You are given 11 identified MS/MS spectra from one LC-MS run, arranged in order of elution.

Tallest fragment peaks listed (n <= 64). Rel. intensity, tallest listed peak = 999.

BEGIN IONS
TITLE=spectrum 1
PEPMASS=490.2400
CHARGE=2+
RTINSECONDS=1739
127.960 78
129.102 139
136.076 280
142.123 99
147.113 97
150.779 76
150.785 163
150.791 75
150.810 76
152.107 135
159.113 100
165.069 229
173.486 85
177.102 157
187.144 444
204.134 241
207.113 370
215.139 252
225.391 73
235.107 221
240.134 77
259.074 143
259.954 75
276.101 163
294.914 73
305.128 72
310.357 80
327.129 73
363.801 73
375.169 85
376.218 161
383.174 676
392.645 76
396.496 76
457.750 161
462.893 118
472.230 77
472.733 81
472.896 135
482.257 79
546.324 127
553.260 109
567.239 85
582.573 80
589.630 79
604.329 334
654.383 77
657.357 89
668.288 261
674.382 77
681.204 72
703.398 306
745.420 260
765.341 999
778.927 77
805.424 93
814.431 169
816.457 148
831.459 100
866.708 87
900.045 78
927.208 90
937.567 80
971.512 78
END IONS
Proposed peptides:
#1 LTPDNYEK	confident, 99%
Calculated monoisotopic mass: 978.4658 Da | Mass error: -0.4 ppm
Matched peaks: 765.341 = y6; 383.174 = y6++; 187.144 = a2; 136.076 = imm(Y); 668.288 = y5; 215.139 = b2; 129.102 = y1-H2O; 553.260 = y4; 147.113 = y1; 327.129 = int PDN

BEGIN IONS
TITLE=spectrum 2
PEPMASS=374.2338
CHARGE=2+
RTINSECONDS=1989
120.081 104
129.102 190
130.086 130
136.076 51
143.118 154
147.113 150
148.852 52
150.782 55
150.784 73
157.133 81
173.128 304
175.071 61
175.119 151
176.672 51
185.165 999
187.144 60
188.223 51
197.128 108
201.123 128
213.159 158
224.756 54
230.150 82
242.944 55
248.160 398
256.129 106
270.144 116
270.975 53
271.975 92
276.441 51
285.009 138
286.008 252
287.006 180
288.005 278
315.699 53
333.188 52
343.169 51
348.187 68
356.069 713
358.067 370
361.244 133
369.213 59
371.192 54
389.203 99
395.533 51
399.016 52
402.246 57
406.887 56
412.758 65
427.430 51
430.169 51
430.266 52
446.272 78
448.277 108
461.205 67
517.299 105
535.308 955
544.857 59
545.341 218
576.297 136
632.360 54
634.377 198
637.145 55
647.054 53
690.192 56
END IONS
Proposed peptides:
#1 LVSSLTK	confident, 99%
Calculated monoisotopic mass: 746.4538 Da | Mass error: -1.0 ppm
Matched peaks: 185.165 = a2; 535.308 = y5; 248.160 = y2; 634.377 = y6; 129.102 = y1-H2O; 213.159 = b2; 147.113 = y1; 361.244 = y3; 130.086 = y1-NH3; 448.277 = y4; 517.299 = y5-H2O; 389.203 = int SSLT; 230.150 = y2-H2O; 369.213 = b4-H2O; 430.266 = y4-H2O

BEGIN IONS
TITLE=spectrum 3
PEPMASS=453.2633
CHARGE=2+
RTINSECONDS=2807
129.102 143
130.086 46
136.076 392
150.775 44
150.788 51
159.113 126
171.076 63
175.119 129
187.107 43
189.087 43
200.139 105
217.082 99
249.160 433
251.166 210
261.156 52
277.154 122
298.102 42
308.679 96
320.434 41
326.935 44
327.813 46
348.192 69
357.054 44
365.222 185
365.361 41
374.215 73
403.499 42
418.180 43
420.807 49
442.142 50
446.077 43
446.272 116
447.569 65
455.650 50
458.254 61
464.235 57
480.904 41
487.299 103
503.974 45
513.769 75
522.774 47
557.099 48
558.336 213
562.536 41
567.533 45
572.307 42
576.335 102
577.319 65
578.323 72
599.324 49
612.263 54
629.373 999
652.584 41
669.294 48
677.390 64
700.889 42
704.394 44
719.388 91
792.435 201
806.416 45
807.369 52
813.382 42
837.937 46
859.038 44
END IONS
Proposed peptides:
#1 LYAAIQAR	confident, 99%
Calculated monoisotopic mass: 904.5131 Da | Mass error: -1.1 ppm
Matched peaks: 629.373 = y6; 249.160 = a2; 136.076 = imm(Y); 558.336 = y5; 792.435 = y7; 175.119 = y1; 277.154 = b2; 487.299 = y4; 374.215 = y3; 348.192 = b3

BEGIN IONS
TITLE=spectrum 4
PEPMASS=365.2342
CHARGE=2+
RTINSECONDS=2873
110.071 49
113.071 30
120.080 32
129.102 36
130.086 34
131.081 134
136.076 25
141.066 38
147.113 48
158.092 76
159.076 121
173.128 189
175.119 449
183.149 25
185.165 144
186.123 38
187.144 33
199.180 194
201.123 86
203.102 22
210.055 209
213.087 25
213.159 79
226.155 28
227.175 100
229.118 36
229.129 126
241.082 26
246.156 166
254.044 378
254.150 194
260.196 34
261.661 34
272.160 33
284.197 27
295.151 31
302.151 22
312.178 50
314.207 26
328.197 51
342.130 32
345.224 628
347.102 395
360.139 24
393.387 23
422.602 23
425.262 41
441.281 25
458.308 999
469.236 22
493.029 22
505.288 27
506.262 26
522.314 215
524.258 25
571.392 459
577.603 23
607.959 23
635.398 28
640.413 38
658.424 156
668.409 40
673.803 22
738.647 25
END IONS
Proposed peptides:
#1 ASLLVAR	confident, 99%
Calculated monoisotopic mass: 728.4545 Da | Mass error: -0.9 ppm
Matched peaks: 458.308 = y4; 345.224 = y3; 571.392 = y5; 175.119 = y1; 199.180 = int LL-CO; 254.150 = b3-H2O; 173.128 = int SL-CO; 246.156 = y2; 658.424 = y6; 185.165 = int LV-CO; 131.081 = a2; 229.129 = y2-NH3; 159.076 = b2; 227.175 = int LL; 201.123 = int SL; 213.159 = int LV; 158.092 = y1-NH3; 328.197 = y3-NH3; 640.413 = y6-H2O; 141.066 = b2-H2O; 272.160 = b3; 284.197 = int LVA; 314.207 = int SLL; 441.281 = y4-NH3

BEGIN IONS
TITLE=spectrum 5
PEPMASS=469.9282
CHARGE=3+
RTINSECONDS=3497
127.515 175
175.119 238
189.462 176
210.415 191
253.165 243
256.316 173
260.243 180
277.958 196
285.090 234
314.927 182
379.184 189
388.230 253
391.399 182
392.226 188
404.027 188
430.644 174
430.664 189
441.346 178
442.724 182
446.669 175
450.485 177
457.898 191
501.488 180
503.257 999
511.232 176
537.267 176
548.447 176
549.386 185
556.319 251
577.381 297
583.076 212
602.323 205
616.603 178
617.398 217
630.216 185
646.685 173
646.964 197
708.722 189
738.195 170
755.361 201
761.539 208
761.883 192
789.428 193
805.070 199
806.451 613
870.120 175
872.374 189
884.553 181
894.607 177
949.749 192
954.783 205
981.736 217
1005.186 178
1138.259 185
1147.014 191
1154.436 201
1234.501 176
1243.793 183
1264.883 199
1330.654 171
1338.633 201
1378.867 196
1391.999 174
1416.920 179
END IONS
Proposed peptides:
#1 LRPPLNDVDAAAR	probable, 90%
Calculated monoisotopic mass: 1406.7630 Da | Mass error: -0.2 ppm
Matched peaks: 503.257 = y5; 806.451 = b7; 577.381 = b5; 388.230 = y4; 253.165 = b2-NH3; 175.119 = y1; 602.323 = y6; 789.428 = b7-NH3; 549.386 = a5; 537.267 = int PPLND

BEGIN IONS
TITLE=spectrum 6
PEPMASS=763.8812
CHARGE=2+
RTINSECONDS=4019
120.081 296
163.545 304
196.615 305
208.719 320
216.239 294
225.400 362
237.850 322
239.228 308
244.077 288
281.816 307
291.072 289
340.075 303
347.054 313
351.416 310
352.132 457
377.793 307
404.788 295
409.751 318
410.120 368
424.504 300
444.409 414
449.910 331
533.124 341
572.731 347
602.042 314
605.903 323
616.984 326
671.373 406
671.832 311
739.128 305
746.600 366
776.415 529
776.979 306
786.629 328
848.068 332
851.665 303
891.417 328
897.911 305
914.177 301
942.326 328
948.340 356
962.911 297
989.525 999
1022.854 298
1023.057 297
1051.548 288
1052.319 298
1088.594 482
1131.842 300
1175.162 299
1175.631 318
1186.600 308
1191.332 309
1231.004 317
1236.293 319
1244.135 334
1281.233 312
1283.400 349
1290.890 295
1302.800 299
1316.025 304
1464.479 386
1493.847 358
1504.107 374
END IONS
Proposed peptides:
#1 FGM[+15.9949]SVNVATLQDTK	probable, 90%
Calculated monoisotopic mass: 1525.7446 Da | Mass error: +2.1 ppm
Matched peaks: 989.525 = y9; 776.415 = y7; 1088.594 = y10; 352.132 = b3; 1175.631 = y11; 120.081 = imm(F)

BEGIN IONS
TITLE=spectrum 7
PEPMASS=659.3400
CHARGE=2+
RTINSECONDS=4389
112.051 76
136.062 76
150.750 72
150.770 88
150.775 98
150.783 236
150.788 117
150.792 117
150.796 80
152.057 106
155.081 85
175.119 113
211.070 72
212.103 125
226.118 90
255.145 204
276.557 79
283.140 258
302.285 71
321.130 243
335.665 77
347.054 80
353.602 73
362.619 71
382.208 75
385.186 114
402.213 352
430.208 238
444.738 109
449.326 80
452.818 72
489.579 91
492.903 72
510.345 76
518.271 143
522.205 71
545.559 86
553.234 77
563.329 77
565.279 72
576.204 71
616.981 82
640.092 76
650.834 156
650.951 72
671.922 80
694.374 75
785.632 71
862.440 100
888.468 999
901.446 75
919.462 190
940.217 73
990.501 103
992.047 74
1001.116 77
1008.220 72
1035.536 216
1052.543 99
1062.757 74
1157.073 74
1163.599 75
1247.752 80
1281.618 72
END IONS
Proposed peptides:
#1 GPGAFPNNAAFVR	confident, 99%
Calculated monoisotopic mass: 1316.6626 Da | Mass error: +2.2 ppm
Matched peaks: 888.468 = y8; 402.213 = a5; 283.140 = b4; 430.208 = b5; 1035.536 = y9; 255.145 = a4; 518.271 = y9++; 212.103 = b3; 175.119 = y1; 444.738 = y8++; 226.118 = int PGA; 155.081 = b2; 563.329 = y5; 1163.599 = y11

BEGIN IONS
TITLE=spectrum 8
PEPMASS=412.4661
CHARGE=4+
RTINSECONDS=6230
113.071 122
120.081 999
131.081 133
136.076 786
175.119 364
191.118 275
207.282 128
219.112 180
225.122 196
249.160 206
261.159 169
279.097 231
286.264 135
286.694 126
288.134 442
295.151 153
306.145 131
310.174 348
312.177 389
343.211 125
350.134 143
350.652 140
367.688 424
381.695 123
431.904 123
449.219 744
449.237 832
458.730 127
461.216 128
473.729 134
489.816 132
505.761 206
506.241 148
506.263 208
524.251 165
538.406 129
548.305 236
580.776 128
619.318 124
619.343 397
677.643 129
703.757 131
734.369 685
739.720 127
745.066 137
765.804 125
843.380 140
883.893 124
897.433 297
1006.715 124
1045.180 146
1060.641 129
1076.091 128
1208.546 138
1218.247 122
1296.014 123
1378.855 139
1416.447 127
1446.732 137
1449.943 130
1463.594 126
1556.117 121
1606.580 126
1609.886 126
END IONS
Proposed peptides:
#1 GTFAFIIYDAVHHR	confident, 99%
Calculated monoisotopic mass: 1645.8365 Da | Mass error: -0.7 ppm
Matched peaks: 120.081 = imm(F); 449.237 = y3; 136.076 = imm(Y); 449.219 = y7++; 734.369 = y6; 288.134 = b3-H2O; 367.688 = y6++; 619.343 = y5; 312.177 = y2; 175.119 = y1; 310.174 = y5++; 897.433 = y7; 191.118 = int FA-CO; 548.305 = y4; 279.097 = int YD; 506.263 = y8++ 13C; 505.761 = y8++; 225.122 = y3++; 219.112 = int FA; 261.159 = int FI; 524.251 = b5; 295.151 = y2-NH3; 506.241 = b5-H2O; 350.134 = int YDA; 131.081 = a2; 306.145 = b3; 619.318 = b6-H2O

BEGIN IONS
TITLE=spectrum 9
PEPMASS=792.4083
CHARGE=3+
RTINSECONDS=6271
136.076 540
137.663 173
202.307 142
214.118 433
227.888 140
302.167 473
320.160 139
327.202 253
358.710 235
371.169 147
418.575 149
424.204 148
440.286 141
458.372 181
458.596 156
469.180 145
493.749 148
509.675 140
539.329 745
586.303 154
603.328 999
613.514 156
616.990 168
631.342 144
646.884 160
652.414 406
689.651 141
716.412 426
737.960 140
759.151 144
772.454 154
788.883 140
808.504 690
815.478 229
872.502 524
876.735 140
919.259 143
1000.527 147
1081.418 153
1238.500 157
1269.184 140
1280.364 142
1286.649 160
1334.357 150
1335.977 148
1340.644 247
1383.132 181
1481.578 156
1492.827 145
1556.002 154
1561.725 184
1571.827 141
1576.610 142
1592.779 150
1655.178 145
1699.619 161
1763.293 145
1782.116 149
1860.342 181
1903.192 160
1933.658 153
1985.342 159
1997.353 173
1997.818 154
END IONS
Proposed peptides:
#1 VNLIGEHIDYEGYGVLPM[+15.9949]AIR	probable, 90%
Calculated monoisotopic mass: 2374.1991 Da | Mass error: +1.7 ppm
Matched peaks: 603.328 = y5; 539.329 = y5-CH4SO; 808.504 = y8-CH4SO; 136.076 = imm(Y); 872.502 = y8; 302.167 = y5++; 214.118 = b2; 716.412 = y6; 652.414 = y6-CH4SO; 327.202 = b3; 1340.644 = b12; 358.710 = y6++; 815.478 = y7; 586.303 = y5-NH3; 440.286 = b4; 320.160 = int YGV

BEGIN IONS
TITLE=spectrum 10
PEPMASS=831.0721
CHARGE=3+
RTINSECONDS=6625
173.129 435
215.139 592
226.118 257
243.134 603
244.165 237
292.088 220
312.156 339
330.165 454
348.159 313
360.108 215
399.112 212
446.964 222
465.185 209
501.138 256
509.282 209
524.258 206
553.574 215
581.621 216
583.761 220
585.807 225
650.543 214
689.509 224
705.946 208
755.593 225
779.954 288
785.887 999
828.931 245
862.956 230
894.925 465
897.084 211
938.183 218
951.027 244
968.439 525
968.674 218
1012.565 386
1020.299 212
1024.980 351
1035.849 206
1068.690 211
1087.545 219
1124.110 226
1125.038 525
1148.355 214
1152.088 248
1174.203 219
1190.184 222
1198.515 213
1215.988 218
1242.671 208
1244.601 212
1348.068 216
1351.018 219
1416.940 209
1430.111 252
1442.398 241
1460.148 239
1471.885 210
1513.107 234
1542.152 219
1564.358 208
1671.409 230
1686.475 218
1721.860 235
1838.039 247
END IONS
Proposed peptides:
#1 IESILM[+15.9949]SMPQTASWLYDHQPK	probable, 85%
Calculated monoisotopic mass: 2490.1923 Da | Mass error: +0.9 ppm
Matched peaks: 785.887 = y13++; 243.134 = b2; 215.139 = a2; 968.439 = y16++; 1125.038 = y19++; 894.925 = y15++; 330.165 = b3; 1024.980 = y17++; 312.156 = b3-H2O; 348.159 = int LM[+15.9949]S; 244.165 = y2; 1244.601 = y10; 509.282 = y4

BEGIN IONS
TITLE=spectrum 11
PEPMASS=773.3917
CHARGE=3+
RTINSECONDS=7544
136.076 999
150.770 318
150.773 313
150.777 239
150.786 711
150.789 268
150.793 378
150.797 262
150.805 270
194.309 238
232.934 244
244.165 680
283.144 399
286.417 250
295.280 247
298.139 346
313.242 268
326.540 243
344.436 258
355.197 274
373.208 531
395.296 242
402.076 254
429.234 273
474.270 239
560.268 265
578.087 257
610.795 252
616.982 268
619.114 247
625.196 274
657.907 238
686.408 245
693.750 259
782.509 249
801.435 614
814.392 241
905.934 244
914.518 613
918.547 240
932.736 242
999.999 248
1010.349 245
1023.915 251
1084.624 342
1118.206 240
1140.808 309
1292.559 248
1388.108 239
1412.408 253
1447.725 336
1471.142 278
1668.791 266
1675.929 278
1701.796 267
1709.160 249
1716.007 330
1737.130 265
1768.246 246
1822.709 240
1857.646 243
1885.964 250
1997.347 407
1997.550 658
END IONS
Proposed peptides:
#1 YFNPYEAVSYGLIDTVLEPK	probable, 90%
Calculated monoisotopic mass: 2317.1518 Da | Mass error: +0.6 ppm
Matched peaks: 136.076 = imm(Y); 244.165 = y2; 801.435 = y7; 914.518 = y8; 373.208 = y3; 283.144 = a2; 1084.624 = y10; 355.197 = y3-H2O; 429.234 = int IDTV; 560.268 = int PYEAV; 686.408 = y6

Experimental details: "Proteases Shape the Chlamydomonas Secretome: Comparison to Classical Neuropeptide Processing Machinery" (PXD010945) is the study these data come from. Material from Chlamydomonas reinhardtii was analysed. Sample details: material: soluble secretome of mating gametes; extract: SDS-PAGE gel slice, tryptic digest. The protease here was trypsin. Acquired on Orbitrap Fusion.